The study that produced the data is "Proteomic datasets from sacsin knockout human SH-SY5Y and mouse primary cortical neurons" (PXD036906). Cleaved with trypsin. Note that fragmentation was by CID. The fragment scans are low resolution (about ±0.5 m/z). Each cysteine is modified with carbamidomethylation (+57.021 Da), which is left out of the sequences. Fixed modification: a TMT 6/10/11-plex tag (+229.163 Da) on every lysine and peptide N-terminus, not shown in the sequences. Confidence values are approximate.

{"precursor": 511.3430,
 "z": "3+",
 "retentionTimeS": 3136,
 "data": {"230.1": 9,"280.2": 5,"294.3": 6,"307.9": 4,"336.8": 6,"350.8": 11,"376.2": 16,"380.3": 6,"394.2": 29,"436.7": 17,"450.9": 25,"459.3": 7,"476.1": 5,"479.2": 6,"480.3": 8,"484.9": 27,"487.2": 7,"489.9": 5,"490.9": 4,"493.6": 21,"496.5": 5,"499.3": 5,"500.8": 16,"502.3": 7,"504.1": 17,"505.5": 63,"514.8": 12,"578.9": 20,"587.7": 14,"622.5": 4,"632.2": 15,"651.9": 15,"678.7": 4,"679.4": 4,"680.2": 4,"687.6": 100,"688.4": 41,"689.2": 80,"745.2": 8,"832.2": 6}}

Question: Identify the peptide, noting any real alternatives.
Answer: KLSLQQK (99%)

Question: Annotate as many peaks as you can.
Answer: 294.3 -> b1^2+, 350.8 -> b2^2+, 376.2 -> y1, 394.2 -> b3^2+, 450.9 -> b4^2+, 487.2 -> y2-NH3, 504.1 -> y2, 505.5 -> precursor-H2O^3+, 514.8 -> b5^2+, 578.9 -> b6^2+, 632.2 -> y3, 745.2 -> y4, 832.2 -> y5

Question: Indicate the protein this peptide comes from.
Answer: 17S U2 SnRNP complex component HTATSF1 (Htatsf1, Q8BGC0), residues 240 to 246.

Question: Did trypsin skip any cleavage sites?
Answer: The peptide has 1, after K1.